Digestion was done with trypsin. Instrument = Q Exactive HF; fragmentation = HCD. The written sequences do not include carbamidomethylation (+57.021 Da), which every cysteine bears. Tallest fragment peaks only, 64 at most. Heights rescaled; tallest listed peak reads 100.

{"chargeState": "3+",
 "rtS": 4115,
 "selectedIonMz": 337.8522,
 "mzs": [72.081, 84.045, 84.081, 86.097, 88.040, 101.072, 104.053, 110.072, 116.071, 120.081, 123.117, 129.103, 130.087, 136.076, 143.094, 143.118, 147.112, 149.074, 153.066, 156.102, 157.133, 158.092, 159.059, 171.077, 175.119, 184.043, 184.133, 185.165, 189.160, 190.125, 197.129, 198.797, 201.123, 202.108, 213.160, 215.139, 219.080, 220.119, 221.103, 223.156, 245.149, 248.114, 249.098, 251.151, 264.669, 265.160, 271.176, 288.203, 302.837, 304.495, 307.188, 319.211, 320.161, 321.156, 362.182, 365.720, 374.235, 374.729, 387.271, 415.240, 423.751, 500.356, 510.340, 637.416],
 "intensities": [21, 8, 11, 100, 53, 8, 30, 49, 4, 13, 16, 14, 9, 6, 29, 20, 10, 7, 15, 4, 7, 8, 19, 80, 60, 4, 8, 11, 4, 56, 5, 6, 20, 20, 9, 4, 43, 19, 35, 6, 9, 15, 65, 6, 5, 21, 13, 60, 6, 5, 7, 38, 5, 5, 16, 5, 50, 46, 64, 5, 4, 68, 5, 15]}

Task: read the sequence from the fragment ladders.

The neutral mass is 1010.535 Da for the 3+ precursor at m/z 337.8522.

y series, read from the C-terminus, starting from water plus a proton (19.018):
y1 175.119: +156.101 = R
y2 288.203: +113.084 = L/I
y3 387.271: +99.068 = V
y4 500.356: +113.085 = L/I
y5 637.416: +137.060 = H
What remains between the final y ion and the whole peptide (MH+)? 374.13 = an unassigned stretch

These steps get as far as [374.13 Da]HLVLR, leaving the gaps open. L is written for L/I.

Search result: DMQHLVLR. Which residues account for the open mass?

374.13 = DMQ (calculated 374.126)
Peptide mass: 1010.533 Da (calculated).

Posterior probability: 99%
Fragment ions: 86.097 Imm-L/I | 500.356 y4 | 387.271 y3 | 288.203 y2 | 175.119 y1 | 88.040 a1 | 110.072 Imm-H | 374.729 y6-NH3(2+) | 219.080 a2 | 319.211 y5(2+) | 104.053 Imm-M | 72.081 Imm-V | 637.416 y5 | 271.176 y2-NH3 | 185.165 int. LV-CO | 213.160 int. LV | 84.045 Imm-Q-NH3 | 158.092 y1-NH3 | 101.072 Imm-Q | 251.151 int. HL | 223.156 int. HL-CO